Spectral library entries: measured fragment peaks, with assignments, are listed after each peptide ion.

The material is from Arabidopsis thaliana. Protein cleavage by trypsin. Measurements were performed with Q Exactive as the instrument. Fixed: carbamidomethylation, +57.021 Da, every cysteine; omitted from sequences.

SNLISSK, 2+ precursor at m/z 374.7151
129.103 / 0.47 y1-H2O, 130.087 / 0.29 y1-NH3, 136.076 / 0.41
147.113 / 0.62 y1, 157.061 / 0.25, 167.046 / 0.07
173.129 / 0.05 internal IS-CO, 174.089 / 0.09 a2, 175.120 / 0.17
183.114 / 0.05 internal IS-H2O, 185.057 / 0.17 b2-NH3, 199.182 / 0.23 internal LI-CO
200.141 / 0.06 internal NL-CO, 201.125 / 0.05 internal IS, 202.083 / 0.59 b2
216.135 / 0.09 y2-H2O, 227.177 / 0.08 internal LI, 228.136 / 0.03 internal NL
234.146 / 0.35 y2, 253.094 / 0.11, 260.198 / 0.06
261.201 / 0.11, 268.131 / 0.04, 270.146 / 0.39
272.174 / 0.06, 296.198 / 0.08, 298.140 / 0.05 b3-NH3
303.168 / 0.05 y3-H2O, 315.168 / 0.08 b3, 321.178 / 1.00 y3
324.131 / 0.07, 359.205 / 0.13, 365.219 / 0.08
383.230 / 0.30, 434.263 / 0.38 y4, 438.176 / 0.07
522.269 / 0.04, 547.348 / 0.34 y5, 644.366 / 0.10 y6-NH3
661.386 / 0.07 y6
Assignment confidence: 99%

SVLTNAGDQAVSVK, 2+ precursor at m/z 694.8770
120.082 / 0.09, 129.103 / 0.24 y1-H2O, 130.087 / 0.15 y1-NH3
136.076 / 0.07, 147.114 / 0.29 y1, 159.114 / 1.00 a2
175.120 / 0.12, 186.088 / 0.07 internal NA, 187.109 / 0.89 b2
187.145 / 0.15 internal LT-CO, 197.130 / 0.07 internal LT-H2O, 215.140 / 0.21 internal LT
216.099 / 0.12 internal TN, 246.182 / 0.08 y2, 287.136 / 0.06 internal TNA
300.193 / 0.21 b3, 311.172 / 0.07, 323.138 / 0.07
333.215 / 0.49 y3, 372.150 / 0.08, 401.241 / 0.09 b4
432.285 / 0.17 y4, 503.322 / 0.15 y5, 525.257 / 0.10
614.356 / 0.07 y6-NH3, 631.382 / 0.20 y6, 640.278 / 0.15
662.350 / 0.13, 746.409 / 0.12 y7, 753.366 / 0.10
775.438 / 0.08, 803.431 / 0.73 y8, 874.468 / 0.48 y9
903.492 / 0.07, 971.487 / 0.09 y10-NH3, 988.511 / 0.53 y10
1072.538 / 0.09 y11-NH3, 1089.560 / 0.51 y11, 1185.620 / 0.07 y12-NH3
1202.641 / 0.18 y12
Assignment confidence: 99%

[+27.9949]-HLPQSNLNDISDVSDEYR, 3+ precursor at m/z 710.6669
120.082 / 0.20, 129.103 / 0.14, 136.076 / 0.09 imm. Y
147.113 / 0.07, 166.062 / 0.27 b1, 173.130 / 0.06 internal IS-CO
175.120 / 0.19 y1, 187.108 / 0.06 internal VS, 201.125 / 0.17 internal IS
202.084 / 0.06 internal SN, 226.120 / 0.11 internal PQ, 229.119 / 0.08 internal DI
230.078 / 0.10 internal ND, 251.151 / 0.09 a2, 279.147 / 0.27 b2
313.152 / 0.06 internal PQS, 338.184 / 0.22 y2, 343.162 / 0.08 internal LND
427.195 / 0.08 internal PQSN, 467.228 / 0.25 y3, 504.259 / 0.21 b4
515.738 / 0.06 b9-NH3^2+, 524.250 / 0.07 b9^2+, 540.280 / 0.09 internal PQSNL
582.253 / 0.14 y4, 591.292 / 0.07 b5, 669.288 / 0.61 y5
687.326 / 0.12 b6-H2O, 705.335 / 0.25 b6, 752.325 / 0.07
768.355 / 0.41 y6, 818.420 / 0.17 b7, 883.384 / 0.33 y7
932.463 / 0.08 b8, 952.407 / 0.08 y8-H2O, 970.417 / 1.00 y8
1030.466 / 0.08 b9-NH3, 1047.491 / 0.47 b9, 1083.503 / 0.10 y9
1198.523 / 0.08 y10
Assignment confidence: 85%

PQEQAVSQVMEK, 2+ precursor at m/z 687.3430
120.082 / 0.12, 129.103 / 0.37 y1-H2O, 130.087 / 0.21 y1-NH3
136.076 / 0.32, 147.113 / 0.35 y1, 175.120 / 0.08
198.125 / 0.31 a2, 215.140 / 0.10, 216.099 / 0.11 internal SQ
226.120 / 1.00 b2, 234.146 / 0.09, 258.109 / 0.16 internal QE
258.146 / 0.29 y2-H2O, 276.158 / 0.19 y2, 315.169 / 0.14 internal VSQ
327.167 / 0.08 a3, 331.200 / 0.28, 355.163 / 0.37 b3
360.105 / 0.08, 369.140 / 0.18, 407.198 / 0.29 y3
436.716 / 0.12, 440.180 / 0.12, 483.222 / 0.21 b4
506.269 / 0.20 y4, 554.259 / 0.18 b5, 629.811 / 0.14 y11-H2O^2+
634.324 / 0.10 y5, 653.330 / 0.16 b6, 678.829 / 0.13 p-NH3^2+
721.359 / 0.60 y6, 820.427 / 0.30 y7, 868.412 / 0.11 b8
872.432 / 0.15, 891.465 / 0.40 y8, 967.479 / 0.09
1002.503 / 0.13 y9-NH3, 1019.518 / 0.19 y9, 1148.568 / 0.60 y10
1259.605 / 0.10 y11-NH3
Assignment confidence: 99%